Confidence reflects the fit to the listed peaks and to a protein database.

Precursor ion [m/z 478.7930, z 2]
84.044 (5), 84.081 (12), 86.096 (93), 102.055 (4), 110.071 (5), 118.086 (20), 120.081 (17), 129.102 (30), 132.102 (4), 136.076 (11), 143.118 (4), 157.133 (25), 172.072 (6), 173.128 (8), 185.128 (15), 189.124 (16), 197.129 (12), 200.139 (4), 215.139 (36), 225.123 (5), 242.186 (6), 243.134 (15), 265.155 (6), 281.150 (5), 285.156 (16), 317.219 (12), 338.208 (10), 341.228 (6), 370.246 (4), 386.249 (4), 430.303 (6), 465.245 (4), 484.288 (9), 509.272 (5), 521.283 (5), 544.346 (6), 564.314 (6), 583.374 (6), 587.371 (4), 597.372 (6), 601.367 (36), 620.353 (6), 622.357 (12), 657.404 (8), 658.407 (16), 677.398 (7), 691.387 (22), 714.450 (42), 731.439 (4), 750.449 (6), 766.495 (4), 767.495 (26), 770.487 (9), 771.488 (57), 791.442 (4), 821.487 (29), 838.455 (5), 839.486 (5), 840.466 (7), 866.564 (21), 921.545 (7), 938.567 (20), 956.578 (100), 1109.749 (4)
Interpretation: ELLGNLKAV [99%]
Intensity explained: 52%
Bond coverage: 7 of 8
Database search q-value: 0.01
Measured neutral mass: 955.571 Da
Annotated peaks:
y1: 118.086
y2: 189.124
y3: 317.219
y4: 430.303
y5: 544.346
y6: 601.367
y7: 714.450
b2: 243.134
b2-H2O: 225.123
b3-H2O: 338.208
b5-H2O: 509.272
b6-H2O: 622.357
b7-H2O: 750.449
b8-H2O: 821.487
a1: 102.055
a2: 215.139
p: 956.578
int(LGN): 285.156
immonium E-H2O: 84.044
immonium K-NH3: 84.081
immonium L/I: 86.096

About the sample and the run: Species of origin: Homo sapiens. Experimental condition: run type: fraction series; strain: SK-N-MC expressing HLA-A*02:01; material: cells; health: Ewing sarcoma; treatment: untreated; extract: HLA class I peptides (bb7.2 immunoprecipitation); fraction: 3. Was there a digestion step? No, the peptides were measured without protease treatment. For these measurements the instrument was Orbitrap Fusion.